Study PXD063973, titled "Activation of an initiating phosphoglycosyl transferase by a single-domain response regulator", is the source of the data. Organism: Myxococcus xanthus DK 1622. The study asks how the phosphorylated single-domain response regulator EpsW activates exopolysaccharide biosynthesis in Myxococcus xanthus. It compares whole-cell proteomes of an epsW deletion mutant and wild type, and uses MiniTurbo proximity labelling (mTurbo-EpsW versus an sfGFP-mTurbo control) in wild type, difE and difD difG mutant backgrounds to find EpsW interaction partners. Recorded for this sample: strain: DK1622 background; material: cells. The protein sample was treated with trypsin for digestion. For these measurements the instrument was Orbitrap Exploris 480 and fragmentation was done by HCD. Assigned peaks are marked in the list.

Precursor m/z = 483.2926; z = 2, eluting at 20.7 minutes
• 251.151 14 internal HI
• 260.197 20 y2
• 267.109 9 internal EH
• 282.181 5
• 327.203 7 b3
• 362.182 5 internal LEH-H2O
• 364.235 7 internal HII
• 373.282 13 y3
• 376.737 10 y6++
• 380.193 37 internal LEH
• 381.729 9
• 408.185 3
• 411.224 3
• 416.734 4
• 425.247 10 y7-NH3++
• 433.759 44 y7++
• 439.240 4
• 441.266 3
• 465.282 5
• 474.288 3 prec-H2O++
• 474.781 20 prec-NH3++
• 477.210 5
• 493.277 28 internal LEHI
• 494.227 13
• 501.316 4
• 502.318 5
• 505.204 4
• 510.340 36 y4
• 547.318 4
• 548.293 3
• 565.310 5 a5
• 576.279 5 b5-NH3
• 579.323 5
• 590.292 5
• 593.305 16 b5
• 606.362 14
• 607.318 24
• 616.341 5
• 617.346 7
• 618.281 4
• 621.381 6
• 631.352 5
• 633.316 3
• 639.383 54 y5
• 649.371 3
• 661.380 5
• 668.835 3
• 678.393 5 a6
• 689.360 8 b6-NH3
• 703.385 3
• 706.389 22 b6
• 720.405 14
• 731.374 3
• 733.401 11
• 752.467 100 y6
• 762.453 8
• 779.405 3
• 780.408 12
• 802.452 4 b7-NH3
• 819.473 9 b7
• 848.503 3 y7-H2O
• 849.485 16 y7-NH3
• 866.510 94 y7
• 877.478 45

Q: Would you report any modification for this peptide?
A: No modifications to list.

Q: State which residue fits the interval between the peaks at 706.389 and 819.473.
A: The gap comes to 113.084. The residue that fits is leucine or isoleucine (L/I), residue mass 113.084.

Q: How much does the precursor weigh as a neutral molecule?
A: With 1.00728 as the proton mass, (m/z − 1.00728) × 2 = 964.571 Da.

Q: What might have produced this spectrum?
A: VNLEHIIK
Conf.: almost certain, 99%

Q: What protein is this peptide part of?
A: Type III secretion apparatus protein, YscI/HrpB family (MXAN_2438, Q1D9L5), residues 82 to 89.

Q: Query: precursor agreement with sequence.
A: The mass error is +0.1 ppm, as the calculated m/z is 483.2926.

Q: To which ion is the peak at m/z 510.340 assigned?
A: m/z 510.340, ion y4, the last 4 residues (HIIK), charge 1+.